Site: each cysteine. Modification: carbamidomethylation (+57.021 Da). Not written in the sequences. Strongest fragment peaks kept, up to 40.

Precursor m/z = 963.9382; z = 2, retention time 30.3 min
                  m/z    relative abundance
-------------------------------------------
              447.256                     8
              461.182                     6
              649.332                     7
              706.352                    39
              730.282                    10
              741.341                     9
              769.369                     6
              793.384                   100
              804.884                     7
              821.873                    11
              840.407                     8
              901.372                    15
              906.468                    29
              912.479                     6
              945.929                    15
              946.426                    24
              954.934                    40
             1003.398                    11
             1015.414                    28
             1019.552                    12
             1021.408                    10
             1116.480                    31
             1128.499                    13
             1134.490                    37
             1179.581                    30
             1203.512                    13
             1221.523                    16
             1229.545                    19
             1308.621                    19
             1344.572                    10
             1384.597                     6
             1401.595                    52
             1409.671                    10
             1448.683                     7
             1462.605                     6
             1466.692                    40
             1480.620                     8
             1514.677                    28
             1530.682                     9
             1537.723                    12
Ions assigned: y7 = 741.34; y8 +C = 901.37; y9 +N = 1015.41; y10 +L = 1128.50; y11 +T = 1229.55; y12 +D = 1344.57; y13 +G = 1401.60; y14 +L = 1514.68; y15^2+ +Q = 821.87; b9 = 912.48; b15 = 1530.68; precursor-18^2+ = 954.93
Leading candidate: NGLQLGDTLNCSGAESYK [0.90]
Theoretical neutral mass: 1925.8789 Da
Error: -8.8 ppm
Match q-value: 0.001
From protein: Catabolite control protein A (ccpA, P67655)
Position in protein: 206-223
Protein's organism: Staphylococcus aureus
Precursor neutral mass: 1925.862 Da
Order not shown by the fragments: N1-L3, S12-E15, S16-K18

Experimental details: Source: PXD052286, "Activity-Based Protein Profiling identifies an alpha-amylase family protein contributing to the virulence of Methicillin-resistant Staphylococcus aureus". Species of origin: Staphylococcus aureus. Recorded for this sample: strain: USA300 JE2; material: cells; medium: tryptic soy agar with 100 mM MgCl2; time: 24 h growth; extract: streptavidin enrichment of probe-labelled proteins. Proteins were digested with trypsin. Mass spectrometer: LTQ Orbitrap. Fragmentation method: CID.